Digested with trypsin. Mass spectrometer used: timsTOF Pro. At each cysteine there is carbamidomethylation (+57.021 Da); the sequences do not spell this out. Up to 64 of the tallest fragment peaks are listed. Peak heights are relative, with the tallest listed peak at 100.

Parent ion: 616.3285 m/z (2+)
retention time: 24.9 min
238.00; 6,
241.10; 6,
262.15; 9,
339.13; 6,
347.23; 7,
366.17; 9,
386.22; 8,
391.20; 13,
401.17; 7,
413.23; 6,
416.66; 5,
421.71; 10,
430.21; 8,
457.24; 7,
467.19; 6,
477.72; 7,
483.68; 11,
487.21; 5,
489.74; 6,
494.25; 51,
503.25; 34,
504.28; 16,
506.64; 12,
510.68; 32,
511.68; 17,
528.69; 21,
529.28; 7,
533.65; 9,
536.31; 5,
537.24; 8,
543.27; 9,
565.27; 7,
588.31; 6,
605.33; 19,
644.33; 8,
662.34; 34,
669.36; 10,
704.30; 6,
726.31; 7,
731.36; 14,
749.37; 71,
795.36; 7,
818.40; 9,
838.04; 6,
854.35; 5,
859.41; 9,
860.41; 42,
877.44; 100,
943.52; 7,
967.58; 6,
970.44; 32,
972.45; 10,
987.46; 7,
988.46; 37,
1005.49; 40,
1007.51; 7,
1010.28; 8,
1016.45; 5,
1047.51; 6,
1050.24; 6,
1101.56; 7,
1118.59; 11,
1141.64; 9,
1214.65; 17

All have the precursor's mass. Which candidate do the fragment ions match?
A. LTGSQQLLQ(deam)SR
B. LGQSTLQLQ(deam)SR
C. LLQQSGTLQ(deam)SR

Option C: LLQQSGTLQ(deam)SR.

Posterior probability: 0.99
Assigned peaks:
ion	m/z
y2	262.15
y3	391.20
y4	504.28
y5	605.33
y6	662.34
y7	749.37
y8	877.44
y9	1005.49
y9^2+	503.25
y10	1118.59
y5-NH3	588.31
y6-H2O	644.33
y7-H2O	731.36
y8-H2O	859.41
y8-NH3	860.41
y8-H2O^2+	430.21
y9-NH3	988.46
y9-H2O^2+	494.25
y10-NH3	1101.56
LQQS internal	457.24